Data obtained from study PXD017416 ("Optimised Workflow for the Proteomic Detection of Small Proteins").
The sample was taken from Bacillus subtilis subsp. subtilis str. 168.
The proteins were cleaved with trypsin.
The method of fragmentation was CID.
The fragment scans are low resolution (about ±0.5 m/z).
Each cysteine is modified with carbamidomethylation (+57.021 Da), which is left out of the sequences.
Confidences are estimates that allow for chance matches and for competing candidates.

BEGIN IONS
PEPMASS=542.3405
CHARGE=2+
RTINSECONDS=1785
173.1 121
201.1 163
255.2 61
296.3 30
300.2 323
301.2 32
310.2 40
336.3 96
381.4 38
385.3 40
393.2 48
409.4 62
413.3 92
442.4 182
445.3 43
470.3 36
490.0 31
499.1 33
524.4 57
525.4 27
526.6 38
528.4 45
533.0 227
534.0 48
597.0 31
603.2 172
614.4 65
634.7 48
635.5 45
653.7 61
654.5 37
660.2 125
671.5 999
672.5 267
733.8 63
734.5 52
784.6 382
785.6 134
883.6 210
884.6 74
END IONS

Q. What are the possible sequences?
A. SLVLPELKGK
Probability: 99%

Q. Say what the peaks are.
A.
445.3 → y4
671.5 → y6
336.3 → y6²⁺
784.6 → y7
883.6 → y8
442.4 → y8²⁺
201.1 → b2
300.2 → b3
413.3 → b4
734.5 → b7-H2O
173.1 → a2
385.3 → a4
672.5 → y6 isotope
785.6 → y7 isotope
884.6 → y8 isotope

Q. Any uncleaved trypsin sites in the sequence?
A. Cleavage did not occur after K8; the total is 1.